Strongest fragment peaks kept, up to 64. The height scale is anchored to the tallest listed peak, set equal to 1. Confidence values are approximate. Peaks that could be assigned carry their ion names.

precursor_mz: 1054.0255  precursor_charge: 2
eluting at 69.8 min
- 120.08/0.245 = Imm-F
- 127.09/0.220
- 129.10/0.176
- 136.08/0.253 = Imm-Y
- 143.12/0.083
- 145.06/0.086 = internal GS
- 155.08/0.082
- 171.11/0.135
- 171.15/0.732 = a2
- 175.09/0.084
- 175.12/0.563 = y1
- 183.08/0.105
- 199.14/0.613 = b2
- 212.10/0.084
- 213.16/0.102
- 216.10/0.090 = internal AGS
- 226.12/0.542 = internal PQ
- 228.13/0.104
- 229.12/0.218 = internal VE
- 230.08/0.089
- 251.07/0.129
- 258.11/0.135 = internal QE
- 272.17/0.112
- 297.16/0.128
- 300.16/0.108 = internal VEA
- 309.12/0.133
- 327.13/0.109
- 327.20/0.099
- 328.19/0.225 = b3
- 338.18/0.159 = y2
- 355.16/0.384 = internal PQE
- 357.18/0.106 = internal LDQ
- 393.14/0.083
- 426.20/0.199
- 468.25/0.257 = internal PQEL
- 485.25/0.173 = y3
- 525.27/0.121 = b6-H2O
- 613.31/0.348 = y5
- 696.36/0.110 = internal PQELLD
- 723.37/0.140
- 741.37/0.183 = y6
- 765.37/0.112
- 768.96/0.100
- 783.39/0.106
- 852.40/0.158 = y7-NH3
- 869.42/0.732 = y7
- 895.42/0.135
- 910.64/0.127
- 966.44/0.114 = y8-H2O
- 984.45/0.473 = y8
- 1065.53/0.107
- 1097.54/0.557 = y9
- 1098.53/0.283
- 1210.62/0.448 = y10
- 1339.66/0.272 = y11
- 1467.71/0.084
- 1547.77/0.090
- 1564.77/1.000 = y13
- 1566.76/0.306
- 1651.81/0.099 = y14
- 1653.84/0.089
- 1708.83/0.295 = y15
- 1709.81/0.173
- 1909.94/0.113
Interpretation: VVEAGSPQELLDQQGAFYR (confidence 99%)
Chemical formula: C93H143N25O31 | Error: -0.8 ppm | Explained intensity: 70% | Precursor neutral mass: 2106.036 Da

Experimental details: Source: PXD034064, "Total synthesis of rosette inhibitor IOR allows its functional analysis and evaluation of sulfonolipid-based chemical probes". Digest: trypsin.